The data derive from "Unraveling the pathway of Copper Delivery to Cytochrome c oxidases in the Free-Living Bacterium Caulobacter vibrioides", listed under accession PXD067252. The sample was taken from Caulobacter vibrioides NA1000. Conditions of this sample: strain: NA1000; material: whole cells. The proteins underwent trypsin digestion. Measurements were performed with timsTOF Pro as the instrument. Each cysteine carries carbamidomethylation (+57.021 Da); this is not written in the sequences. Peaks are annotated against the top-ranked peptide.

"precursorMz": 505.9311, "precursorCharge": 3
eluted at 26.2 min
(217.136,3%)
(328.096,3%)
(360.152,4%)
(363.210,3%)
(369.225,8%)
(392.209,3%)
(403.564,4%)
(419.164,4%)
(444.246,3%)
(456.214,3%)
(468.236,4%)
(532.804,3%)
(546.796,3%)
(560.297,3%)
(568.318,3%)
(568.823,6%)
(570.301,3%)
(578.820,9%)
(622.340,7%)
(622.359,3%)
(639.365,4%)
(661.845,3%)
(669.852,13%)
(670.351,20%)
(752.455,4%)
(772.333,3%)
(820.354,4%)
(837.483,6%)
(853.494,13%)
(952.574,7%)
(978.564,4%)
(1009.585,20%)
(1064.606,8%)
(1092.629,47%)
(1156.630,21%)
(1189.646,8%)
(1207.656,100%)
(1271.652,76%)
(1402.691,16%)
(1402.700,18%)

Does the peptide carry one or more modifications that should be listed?
Yes. Modification list: oxidation on M4.

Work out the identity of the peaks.
y3 +PPR 369.225
y5 +NR 639.365
y6 +I 752.455
y7 +T 853.494
y8 +V 952.574
y9 +G 1009.585
y10 +M(+15.99) 1156.630
y10²⁺ 578.820
y11 +D 1271.652
y12 +M 1402.691
y12³⁺ 468.236
b3 +LMD 360.152
y5-NH3 622.340
y10-CH4SO 1092.629
y10-NH3²⁺ 570.301
y11-CH4SO 1207.656
a2 217.136

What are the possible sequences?
LMDM(+15.99)GVTINRPPR, high